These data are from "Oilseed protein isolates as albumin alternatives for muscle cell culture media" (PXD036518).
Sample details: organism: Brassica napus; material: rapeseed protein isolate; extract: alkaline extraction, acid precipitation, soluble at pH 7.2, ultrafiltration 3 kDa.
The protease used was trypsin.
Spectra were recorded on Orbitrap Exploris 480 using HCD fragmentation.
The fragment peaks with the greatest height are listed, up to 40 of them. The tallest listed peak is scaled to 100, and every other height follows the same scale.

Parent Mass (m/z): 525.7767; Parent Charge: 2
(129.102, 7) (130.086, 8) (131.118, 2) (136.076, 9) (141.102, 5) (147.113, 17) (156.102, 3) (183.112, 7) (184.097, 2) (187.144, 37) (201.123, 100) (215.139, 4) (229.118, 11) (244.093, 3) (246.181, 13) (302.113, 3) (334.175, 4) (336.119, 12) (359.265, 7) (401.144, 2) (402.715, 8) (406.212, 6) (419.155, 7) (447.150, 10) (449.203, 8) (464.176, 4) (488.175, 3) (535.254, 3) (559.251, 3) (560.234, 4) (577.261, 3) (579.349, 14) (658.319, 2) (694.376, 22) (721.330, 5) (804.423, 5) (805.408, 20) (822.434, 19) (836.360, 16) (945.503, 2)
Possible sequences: {"DLQDGYLVK": 0.99}
PTMs: none
Chemical formula: C47H75N11O16
Calculated monoisotopic mass: 1049.5393 Da
Explained intensity: 70%
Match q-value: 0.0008
Order not shown by the fragments: D1-L2, G5-Y6
Assigned peaks: 129.102 [y1-H2O+]; 130.086 [y1-NH3+]; 136.076 [immonium Y]; 147.113 [y1+]; 201.123 [a2+]; 229.118 [b2+]; 244.093 [QD internal]; 246.181 [y2+]; 334.175 [GYL internal]; 336.119 [DGY internal]; 359.265 [y3+]; 402.715 [y7-H2O++]; 449.203 [DGYL internal]; 464.176 [QDGY internal]; 579.349 [y5+]; 694.376 [y6+]; 804.423 [y7-H2O+]; 805.408 [y7-NH3+]; 822.434 [y7+]
Likely co-fragmented peptide: TIDWEGMAK, charge 2, m/z 525.75; its peaks: 215.139 [b2+]; 406.212 [y4+]; 535.254 [y5+]; 721.330 [y6+]; 836.360 [y7+]